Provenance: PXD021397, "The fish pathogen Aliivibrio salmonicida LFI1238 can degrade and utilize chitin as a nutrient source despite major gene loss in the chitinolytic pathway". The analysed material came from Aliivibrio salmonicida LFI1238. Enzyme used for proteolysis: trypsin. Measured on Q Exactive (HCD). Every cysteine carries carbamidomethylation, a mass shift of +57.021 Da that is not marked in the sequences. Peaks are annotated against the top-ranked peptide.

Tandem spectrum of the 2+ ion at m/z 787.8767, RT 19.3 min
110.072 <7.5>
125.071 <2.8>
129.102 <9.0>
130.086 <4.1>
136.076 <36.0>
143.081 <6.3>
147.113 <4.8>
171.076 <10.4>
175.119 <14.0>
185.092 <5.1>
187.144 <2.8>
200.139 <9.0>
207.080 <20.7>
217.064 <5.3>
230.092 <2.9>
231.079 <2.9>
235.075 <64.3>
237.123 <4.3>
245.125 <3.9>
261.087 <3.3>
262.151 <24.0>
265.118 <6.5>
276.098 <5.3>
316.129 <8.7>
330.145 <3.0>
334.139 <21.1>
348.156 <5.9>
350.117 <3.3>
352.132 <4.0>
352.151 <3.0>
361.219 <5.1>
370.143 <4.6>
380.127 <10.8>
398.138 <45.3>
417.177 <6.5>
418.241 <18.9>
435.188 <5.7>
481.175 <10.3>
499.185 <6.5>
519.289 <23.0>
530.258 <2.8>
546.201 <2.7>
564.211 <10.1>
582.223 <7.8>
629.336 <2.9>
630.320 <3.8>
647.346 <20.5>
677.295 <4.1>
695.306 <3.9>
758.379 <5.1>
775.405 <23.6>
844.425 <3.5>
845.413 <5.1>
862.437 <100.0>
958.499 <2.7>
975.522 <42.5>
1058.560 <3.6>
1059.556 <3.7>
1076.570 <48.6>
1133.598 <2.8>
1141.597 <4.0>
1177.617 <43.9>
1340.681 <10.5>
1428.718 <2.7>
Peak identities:
- y8, 862.437
- b2, 235.075
- y10, 1076.570
- b3, 398.138
- y11, 1177.617
- y9, 975.522
- imm. Y, 136.076
- y2, 262.151
- y7, 775.405
- y5, 519.289
- b3-CH4SO, 334.139
- a2, 207.080
- y6, 647.346
- y4, 418.241
- y1, 175.119
- b3-H2O, 380.127
- y12, 1340.681
- b2-CH4SO, 171.076
- b4-H2O, 481.175
- b5-H2O, 582.223
- b4, 499.185
- internal-YT, 265.118
- b4-CH4SO, 435.188
- b2-H2O, 217.064
- y7-NH3, 758.379
- y3, 361.219
- y8-NH3, 845.413
- a3, 370.143
- internal-YT-CO, 237.123
- y2-NH3, 245.125
- b6-H2O, 695.306
- y6-NH3, 630.320
- y10-H2O iso1, 1059.556
- y10-H2O, 1058.560
- y8-H2O, 844.425
- internal-SYT, 352.151
- y6-H2O, 629.336
- y9-NH3, 958.499
Proposed peptides: {"M[Oxidation]SYTTLSQQTGVSR": 0.99}
Chemical formula: C64H107N19O25S
Share of listed intensity explained: 84%
Bonds covered: 12 of 13
Protein match: HTH-type transcriptional regulator LuxT (luxT, B6ERN7)
Location: 32-45
Residues the ladder does not order: M1-S2